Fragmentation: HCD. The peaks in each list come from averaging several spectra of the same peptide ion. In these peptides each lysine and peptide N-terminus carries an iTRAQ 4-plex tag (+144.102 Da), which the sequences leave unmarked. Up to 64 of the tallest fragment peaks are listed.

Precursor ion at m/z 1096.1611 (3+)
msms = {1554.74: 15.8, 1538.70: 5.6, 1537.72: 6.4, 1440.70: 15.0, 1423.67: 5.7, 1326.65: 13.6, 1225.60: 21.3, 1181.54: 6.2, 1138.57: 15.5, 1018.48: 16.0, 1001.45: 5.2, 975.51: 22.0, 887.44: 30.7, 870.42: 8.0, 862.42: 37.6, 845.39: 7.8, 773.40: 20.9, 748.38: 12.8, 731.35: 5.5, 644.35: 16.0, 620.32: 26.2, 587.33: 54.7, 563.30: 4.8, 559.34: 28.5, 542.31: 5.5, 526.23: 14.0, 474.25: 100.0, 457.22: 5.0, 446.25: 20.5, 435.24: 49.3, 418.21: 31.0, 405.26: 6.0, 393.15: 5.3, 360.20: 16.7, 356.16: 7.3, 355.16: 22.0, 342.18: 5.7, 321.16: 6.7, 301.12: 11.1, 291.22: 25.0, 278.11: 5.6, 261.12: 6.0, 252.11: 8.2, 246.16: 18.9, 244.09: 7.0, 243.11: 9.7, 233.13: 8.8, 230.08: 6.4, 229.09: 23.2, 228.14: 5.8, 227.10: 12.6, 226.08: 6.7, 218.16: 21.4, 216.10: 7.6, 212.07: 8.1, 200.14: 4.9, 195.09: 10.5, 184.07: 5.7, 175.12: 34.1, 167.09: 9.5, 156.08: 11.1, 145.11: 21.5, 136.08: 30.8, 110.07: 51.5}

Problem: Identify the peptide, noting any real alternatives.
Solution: TNNIGENMYNQDGHNNTSYINQGQPYR
Match probability: 0.99

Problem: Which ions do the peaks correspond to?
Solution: b3 = 474.25, b4 = 587.33, imm. H = 110.07, y3 = 435.24, y7 = 862.42, y1 = 175.12, y3-NH3 = 418.21, imm. Y = 136.08, b7 = 887.44, a4 = 559.34, y5 = 620.32, internal-NN = 229.09, y8 = 975.51, intact tag = 145.11, a1 = 218.16, y10 = 1225.60, b6 = 773.40, a3 = 446.25, b1 = 246.16, b2 = 360.20, b8 = 1018.48, b5 = 644.35, y13 = 1554.74, y9 = 1138.57, y12 = 1440.70, y11 = 1326.65, y6 = 748.38, internal-GEN = 301.12, internal-GH = 195.09, internal-NQ = 243.11, internal-GH-CO = 167.09, internal-PY-CO = 233.13, internal-HN = 252.11, b7-NH3 = 870.42, y7-NH3 = 845.39, internal-NT = 216.10, internal-EN = 244.09, y2-NH3 = 321.16, internal-EN-H2O = 226.08, y13-NH3 = 1537.72, b9 = 1181.54, internal-PY = 261.12, internal-NI = 228.14, internal-NNI = 342.18, internal-YN = 278.11, y13-NH3 M+1 = 1538.70, y6-NH3 = 731.35, b8-NH3 = 1001.45, b3-NH3 = 457.22, internal-NI-CO = 200.14, y4 = 563.30

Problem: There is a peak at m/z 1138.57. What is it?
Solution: At m/z 1138.57: y9, corresponding to the last 9 residues (YINQGQPYR), charge 1+.

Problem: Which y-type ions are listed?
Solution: y1, y3, y4, y5, y6, y7, y8, y9, y10, y11, y12 and y13.